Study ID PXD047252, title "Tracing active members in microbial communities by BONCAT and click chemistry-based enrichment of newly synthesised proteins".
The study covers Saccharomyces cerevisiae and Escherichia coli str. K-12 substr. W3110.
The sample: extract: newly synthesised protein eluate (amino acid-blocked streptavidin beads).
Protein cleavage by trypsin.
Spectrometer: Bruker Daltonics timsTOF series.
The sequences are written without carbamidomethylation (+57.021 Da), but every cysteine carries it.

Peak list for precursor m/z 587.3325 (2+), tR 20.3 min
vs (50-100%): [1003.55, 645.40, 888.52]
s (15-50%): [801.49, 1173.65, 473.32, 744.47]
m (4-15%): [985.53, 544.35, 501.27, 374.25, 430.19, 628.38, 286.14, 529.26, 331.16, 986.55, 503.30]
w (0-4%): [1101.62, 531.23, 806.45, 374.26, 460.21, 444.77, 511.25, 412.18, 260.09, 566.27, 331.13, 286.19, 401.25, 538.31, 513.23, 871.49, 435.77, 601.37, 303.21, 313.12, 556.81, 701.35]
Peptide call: AVDSGVTAVAKR (99%)
Explained intensity: 87% | Bonds covered: 9 of 11 | Protein's organism: Escherichia coli | Observed mass: 1172.650 Da
Ion assignments:
260.09  int DSG
286.14  b3
286.19  y2-NH3
303.21  y2
374.25  y3
401.25  y8^2
412.18  b5-H2O
430.19  b5
435.77  y9-H2O^2
444.77  y9^2
473.32  y4
511.25  b6-H2O
529.26  b6
544.35  y5
628.38  y6-NH3
645.40  y6
701.35  b8
744.47  y7
801.49  y8
871.49  y9-NH3
888.52  y9
985.53  y10-H2O
1003.55  y10
1173.65  p